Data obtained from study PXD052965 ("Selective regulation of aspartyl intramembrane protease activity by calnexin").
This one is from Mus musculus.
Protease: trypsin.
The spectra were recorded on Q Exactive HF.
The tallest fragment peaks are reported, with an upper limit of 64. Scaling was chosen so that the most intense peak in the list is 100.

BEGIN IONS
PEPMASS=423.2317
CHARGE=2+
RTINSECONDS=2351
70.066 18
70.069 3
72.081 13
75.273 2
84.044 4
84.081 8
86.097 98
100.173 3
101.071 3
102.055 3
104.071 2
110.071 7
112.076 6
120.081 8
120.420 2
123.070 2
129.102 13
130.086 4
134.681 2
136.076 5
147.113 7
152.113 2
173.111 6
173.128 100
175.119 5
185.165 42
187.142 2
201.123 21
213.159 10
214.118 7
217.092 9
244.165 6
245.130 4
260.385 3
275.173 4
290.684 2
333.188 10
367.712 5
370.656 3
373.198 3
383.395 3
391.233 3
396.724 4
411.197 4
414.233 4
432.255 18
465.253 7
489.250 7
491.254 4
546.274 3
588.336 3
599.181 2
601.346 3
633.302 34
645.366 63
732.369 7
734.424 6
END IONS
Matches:
1. IVSGPGGMK | 99%
Mods: none | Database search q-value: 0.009 | Protein: Lysozyme-like protein 6 (Lyzl6, Q9DA11)
Peak identities:
86.097: L/I immonium
185.165: a2
633.302: y7
70.066: P immonium
129.102: y1-H2O
72.081: V immonium
213.159: b2
84.081: K-NH3 immonium
732.369: y8
489.250: y5
147.113: y1
130.086: y1-NH3
245.130: y5^2
546.274: y6